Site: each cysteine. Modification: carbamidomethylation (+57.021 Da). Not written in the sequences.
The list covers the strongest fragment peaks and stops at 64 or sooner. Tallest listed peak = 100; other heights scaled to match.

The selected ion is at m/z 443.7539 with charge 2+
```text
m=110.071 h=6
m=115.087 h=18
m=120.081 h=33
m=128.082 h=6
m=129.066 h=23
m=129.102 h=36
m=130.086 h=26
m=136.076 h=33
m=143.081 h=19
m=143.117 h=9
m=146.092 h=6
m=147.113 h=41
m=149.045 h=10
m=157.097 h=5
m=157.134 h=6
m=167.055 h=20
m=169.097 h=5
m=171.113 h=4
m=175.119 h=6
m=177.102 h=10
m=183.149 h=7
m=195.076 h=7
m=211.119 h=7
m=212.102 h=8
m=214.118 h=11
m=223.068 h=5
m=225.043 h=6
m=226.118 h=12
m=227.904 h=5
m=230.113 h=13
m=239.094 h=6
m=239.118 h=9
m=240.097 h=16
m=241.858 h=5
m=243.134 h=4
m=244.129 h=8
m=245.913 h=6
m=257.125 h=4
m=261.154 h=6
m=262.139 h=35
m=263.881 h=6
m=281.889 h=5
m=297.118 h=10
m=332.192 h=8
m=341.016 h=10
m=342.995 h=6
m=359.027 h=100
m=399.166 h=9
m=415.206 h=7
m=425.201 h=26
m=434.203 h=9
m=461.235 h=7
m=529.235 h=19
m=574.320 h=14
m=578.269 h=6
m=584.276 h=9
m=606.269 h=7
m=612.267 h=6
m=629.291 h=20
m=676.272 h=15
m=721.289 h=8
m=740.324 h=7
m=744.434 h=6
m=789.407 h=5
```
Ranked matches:
1. AAAVIEANK (prob. 0.99)
PTMs: none; Theoretical neutral mass: 885.4920 Da; Share of listed intensity explained: 24%; Cleavages seen: 7 of 8; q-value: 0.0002
Fragment matches: a2 = 115.09 | y1-H2O = 129.10 | y1-NH3 = 130.09 | b2 = 143.08 | y1 = 147.11 | b3 = 214.12 | y2-NH3 = 244.13 | y2 = 261.15 | y3 = 332.19 | y4 = 461.24 | y5 = 574.32

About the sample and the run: Proteolysis was carried out with trypsin. MS instrument: Q Exactive | fragmentation: HCD.